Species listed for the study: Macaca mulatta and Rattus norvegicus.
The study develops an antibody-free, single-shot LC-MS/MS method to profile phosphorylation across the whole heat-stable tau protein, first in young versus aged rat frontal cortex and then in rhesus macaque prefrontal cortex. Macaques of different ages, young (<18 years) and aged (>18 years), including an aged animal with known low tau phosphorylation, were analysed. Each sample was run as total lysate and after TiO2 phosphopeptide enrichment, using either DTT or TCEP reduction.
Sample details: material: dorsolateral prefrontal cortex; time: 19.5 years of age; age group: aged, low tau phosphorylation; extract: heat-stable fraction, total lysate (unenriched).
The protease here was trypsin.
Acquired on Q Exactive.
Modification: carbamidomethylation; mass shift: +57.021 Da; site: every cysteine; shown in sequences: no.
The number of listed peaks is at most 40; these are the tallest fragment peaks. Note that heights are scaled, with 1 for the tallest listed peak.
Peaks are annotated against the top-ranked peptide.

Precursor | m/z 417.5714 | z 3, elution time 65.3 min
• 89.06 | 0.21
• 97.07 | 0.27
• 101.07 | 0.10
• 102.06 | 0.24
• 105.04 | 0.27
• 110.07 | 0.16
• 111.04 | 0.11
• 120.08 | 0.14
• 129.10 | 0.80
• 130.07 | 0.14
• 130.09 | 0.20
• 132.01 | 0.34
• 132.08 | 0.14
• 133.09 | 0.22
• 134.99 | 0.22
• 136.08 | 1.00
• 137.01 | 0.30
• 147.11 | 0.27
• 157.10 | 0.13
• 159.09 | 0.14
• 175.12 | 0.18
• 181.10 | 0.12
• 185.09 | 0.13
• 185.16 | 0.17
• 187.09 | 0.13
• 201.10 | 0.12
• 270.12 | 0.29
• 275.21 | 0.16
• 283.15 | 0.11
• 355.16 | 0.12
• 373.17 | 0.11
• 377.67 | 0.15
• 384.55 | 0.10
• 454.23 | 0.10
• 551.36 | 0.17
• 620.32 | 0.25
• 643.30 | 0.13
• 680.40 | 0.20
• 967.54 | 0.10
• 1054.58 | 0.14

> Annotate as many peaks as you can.
m/z 147.11: y1 +K
m/z 275.21: y2 +K
m/z 551.36: y4 +YL
m/z 680.40: y5 +E
m/z 967.54: y8 +STV
m/z 1054.58: y9 +S
m/z 384.55: y10(3+) +P
m/z 129.10: y1-H2O
m/z 130.09: y1-NH3
m/z 454.23: b5-H2O
m/z 373.17: internal PSST
m/z 102.06: imm E
m/z 136.08: imm Y

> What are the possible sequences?
VPSSTVEYLKK
Posterior probability: 99%
Next best: none